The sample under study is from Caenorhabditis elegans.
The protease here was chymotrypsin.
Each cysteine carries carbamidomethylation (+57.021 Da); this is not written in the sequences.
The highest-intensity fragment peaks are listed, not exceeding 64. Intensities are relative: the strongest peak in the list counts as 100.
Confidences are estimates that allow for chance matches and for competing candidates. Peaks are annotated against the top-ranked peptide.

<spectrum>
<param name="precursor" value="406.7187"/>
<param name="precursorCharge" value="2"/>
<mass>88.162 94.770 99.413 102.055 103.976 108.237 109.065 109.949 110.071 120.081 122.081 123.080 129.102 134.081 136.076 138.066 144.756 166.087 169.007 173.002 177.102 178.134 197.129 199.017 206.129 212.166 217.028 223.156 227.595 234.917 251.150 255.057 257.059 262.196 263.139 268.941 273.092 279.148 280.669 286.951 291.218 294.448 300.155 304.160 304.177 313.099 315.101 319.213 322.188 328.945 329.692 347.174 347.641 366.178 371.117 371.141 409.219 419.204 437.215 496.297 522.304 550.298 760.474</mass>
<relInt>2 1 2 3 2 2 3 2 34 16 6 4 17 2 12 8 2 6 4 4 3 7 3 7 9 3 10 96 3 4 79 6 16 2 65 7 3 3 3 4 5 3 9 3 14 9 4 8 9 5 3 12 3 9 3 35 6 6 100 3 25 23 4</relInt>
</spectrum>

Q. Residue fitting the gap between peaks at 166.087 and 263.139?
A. Measured gap 97.052 versus residue mass 97.053: a match to proline (P).

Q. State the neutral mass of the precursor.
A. Taking the proton mass 1.00728 off the m/z and then multiplying by 2 gives 811.423 Da.

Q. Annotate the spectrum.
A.
ion	m/z
y1	166.087
y2	263.139
b2	251.150
b3	322.188
b4	437.215
b5	550.298
b3-H2O	304.177
b4-H2O	419.204
a2	223.156
a4	409.219
a5	522.304
int(IAD)	300.155
imm(H)	110.071
imm(F)	120.081

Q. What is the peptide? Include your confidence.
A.
  HIADLPF: high

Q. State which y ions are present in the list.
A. y1 and y2.

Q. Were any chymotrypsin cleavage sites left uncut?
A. Missed cleavages: none.

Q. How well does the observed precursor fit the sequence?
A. Expected m/z 406.7187; deviation 0.0 ppm.

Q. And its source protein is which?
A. Cathepsin L-like (cpl-1, O45734), residues 82 to 88.